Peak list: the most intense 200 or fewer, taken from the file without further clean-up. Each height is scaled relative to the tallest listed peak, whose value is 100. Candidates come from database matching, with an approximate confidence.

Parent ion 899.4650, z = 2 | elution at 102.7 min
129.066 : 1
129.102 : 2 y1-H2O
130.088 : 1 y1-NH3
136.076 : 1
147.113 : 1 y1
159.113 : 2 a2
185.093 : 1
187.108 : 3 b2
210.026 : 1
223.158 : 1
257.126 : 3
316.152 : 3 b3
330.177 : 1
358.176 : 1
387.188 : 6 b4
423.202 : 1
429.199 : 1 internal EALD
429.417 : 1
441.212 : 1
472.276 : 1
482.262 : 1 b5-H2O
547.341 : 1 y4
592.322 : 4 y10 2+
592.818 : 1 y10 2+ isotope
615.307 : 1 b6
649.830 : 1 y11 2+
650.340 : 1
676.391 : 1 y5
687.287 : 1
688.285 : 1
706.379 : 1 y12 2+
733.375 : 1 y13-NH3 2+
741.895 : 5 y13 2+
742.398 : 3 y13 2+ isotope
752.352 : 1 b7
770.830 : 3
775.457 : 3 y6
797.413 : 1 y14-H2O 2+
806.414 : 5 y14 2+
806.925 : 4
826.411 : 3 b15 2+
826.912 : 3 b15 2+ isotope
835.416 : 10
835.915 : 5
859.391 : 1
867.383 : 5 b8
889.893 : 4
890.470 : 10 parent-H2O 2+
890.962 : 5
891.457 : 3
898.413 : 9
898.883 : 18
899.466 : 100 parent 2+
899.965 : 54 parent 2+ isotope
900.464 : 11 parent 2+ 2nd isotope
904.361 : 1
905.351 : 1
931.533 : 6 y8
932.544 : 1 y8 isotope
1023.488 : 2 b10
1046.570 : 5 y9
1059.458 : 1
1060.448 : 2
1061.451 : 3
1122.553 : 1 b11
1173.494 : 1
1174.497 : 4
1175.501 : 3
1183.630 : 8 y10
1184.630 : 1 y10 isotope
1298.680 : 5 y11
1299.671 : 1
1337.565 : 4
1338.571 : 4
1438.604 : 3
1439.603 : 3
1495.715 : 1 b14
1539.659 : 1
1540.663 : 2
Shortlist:
  SVEALDHDGVVEMIRK (confident, 99%)
Formula: C76H128N22O26S; Matched intensity: 70%; Backbone bonds with an ion: 12 of 15; Protein: Na(+)/H(+) exchange regulatory cofactor NHE-RF3 (Pdzk1, Q9JIL4); Protein positions: 295-310; Species: Mus musculus; Precursor neutral mass: 1796.915 Da; Order taken from the database: S1-V2, G9-V10, M13-I14

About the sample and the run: Species of origin: Mus musculus. Conditions of this sample: material: primary hepatocytes; genotype: liver-specific Cluh knockout. Peptides were generated by digestion with trypsin. Acquisition details: instrument Q Exactive, fragmentation HCD.